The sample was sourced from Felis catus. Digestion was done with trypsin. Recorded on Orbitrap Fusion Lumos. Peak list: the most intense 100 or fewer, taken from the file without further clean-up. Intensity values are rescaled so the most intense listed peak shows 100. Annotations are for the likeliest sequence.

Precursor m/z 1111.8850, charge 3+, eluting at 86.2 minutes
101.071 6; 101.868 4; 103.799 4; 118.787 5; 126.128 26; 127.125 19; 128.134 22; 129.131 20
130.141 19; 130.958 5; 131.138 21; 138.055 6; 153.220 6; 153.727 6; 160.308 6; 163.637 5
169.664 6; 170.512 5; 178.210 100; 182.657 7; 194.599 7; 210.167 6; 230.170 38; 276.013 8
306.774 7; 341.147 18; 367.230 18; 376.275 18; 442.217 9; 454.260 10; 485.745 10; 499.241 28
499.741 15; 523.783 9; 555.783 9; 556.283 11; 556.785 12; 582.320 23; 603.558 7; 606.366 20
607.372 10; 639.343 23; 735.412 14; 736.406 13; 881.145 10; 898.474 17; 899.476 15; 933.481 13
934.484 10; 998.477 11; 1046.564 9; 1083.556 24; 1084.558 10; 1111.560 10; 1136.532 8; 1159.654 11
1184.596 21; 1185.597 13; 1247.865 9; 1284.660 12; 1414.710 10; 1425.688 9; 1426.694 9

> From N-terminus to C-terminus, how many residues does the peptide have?
The peptide is 26 residues long.

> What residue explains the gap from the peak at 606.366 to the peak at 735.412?
A residue mass of 129.043, that of glutamate (E), matches the observed gap of 129.046.

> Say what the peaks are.
101.071 immonium Q, 126.128 reporter ion, 127.125 reporter ion, 128.134 reporter ion, 129.131 reporter ion, 130.141 reporter ion, 131.138 reporter ion, 230.170 whole tag, 341.147 internal-PDQ, 367.230 b1, 376.275 y1, 442.217 b6++, 454.260 b2, 499.241 b7++, 499.741 b7++ M+1, 555.783 b8++, 556.283 b8++ M+1, 556.785 b8++ M+2, 582.320 b3, 606.366 y3, 607.372 y3 M+1, 639.343 b4, 735.412 y4, 898.474 y5, 899.476 y5 M+1, 933.481 b7-CH4SO, 934.484 b7-CH4SO M+1, 1046.564 b8-CH4SO, 1083.556 y7, 1084.558 y7 M+1, 1184.596 y8, 1185.597 y8 M+1, 1425.688 b11, 1426.694 b11 M+1

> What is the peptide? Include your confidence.
1. (tmt)-HSQGPM(ox)NLLSDPDQGVEVTGQYETEK(tmt), 0.99